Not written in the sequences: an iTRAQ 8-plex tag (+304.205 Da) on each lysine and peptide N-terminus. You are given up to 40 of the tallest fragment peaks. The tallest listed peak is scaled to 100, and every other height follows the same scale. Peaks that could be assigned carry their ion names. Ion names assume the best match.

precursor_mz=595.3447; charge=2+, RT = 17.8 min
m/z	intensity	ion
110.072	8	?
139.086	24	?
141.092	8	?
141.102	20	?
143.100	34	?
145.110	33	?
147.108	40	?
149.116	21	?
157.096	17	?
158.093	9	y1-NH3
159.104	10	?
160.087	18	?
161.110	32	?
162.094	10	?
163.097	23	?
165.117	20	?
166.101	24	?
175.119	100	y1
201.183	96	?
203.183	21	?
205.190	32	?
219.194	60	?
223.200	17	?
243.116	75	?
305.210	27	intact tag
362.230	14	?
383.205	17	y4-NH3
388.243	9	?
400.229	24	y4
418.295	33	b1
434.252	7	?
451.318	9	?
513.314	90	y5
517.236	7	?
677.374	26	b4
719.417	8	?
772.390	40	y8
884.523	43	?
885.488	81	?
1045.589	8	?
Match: ISGDLPAGR
Match confidence: 0.99
Also possible: none in contention
Modifications: only the fixed ones
Chemical formula: C44[13C]7H88N15[15N]O16
Calculated mass: 1188.6769 Da
Share of listed intensity explained: 31%
Bond coverage: 4 of 8
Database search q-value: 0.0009
Precursor neutral mass: 1188.675 Da

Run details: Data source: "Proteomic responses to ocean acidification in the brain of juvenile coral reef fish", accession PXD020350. Sample: Acanthochromis polyacanthus. Experimental condition: material: whole brain; time: juvenile, 5 weeks old; extract: protein, tryptic peptides, SCX fractionated; mixed channels: control and elevated CO2 (short-term, long-term, inter-generational) for sensitive and tolerant parental phenotypes. The sample was digested using trypsin. Measured on Q Exactive HF.